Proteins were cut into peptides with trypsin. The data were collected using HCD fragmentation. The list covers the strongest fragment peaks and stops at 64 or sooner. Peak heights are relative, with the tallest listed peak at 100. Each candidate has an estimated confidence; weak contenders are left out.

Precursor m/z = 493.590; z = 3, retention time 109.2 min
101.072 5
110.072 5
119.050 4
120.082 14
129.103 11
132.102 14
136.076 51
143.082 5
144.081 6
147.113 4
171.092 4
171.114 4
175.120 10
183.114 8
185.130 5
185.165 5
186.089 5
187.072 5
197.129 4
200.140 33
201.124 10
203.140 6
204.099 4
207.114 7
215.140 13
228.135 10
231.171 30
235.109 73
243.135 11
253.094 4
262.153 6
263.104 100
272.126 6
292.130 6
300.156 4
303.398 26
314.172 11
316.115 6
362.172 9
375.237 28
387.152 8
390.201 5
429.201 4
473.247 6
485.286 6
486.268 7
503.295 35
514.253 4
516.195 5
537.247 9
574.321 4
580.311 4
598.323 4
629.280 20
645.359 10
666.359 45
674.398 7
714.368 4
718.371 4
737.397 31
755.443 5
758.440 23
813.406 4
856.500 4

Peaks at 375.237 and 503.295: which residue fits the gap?
With a residue mass of 128.059, glutamine (Q) matches the gap of 128.058.

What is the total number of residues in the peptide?
Residues: 13.

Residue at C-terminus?
Arginine (R)

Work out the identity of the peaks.
y1 = 175.12, y2 = 262.15, y3 = 375.24, y4 = 503.30, y5 = 666.36, y6 = 737.40, b2 = 243.14, b3 = 314.17, b5 = 514.25, b6 = 629.28, b8 = 813.41, y4-18 = 485.29, y4-17 = 486.27, a2 = 215.14, int EAA = 272.13, int DIA = 300.16, int AED = 316.12, int AAED = 387.15, int AEDI = 429.20, imm. Q = 101.07, imm. Y = 136.08

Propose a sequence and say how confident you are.
IEAAEDIAYQLSR (99%)